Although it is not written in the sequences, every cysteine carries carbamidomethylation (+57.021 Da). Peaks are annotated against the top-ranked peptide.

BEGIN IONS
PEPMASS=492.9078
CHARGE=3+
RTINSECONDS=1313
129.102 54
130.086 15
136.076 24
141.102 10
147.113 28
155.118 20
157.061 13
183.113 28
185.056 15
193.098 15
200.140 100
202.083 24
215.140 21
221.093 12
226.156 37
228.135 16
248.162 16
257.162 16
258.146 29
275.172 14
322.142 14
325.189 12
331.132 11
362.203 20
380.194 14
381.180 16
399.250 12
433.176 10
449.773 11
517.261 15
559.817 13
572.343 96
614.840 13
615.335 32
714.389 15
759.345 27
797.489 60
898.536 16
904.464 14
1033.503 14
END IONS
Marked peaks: 147.113 [y1 +K]; 275.172 [y2 +Q]; 714.389 [y6]; 904.464 [y7 +W[Trp->Kynurenin]]; 1033.503 [y8 +E]; 517.261 [y8(2+)]; 202.083 [b2 +SN]; 129.102 [y1-18]; 130.086 [y1-17]; 257.162 [y2-18]; 258.146 [y2-17]; 185.056 [b2-17]
Call: SNEIEW[Trp->Kynurenin]ARPDQK
How sure: 90%
Alternatives: n/a
Mods: oxidation to kynurenine on W6
Elemental formula: C62H97N19O23
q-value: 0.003
Taxon: Fusobacterium nucleatum
Residues the ladder does not order: S1-N2, E3-I4, A7-D10

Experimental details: The sample was sourced from Fusobacterium nucleatum subsp. nucleatum ATCC 23726. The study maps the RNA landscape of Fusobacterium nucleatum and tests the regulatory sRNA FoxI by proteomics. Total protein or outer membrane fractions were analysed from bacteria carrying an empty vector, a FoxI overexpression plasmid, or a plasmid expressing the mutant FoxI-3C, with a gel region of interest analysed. Digestion: trypsin. Fragment spectra were generated by HCD and measured on Orbitrap Fusion.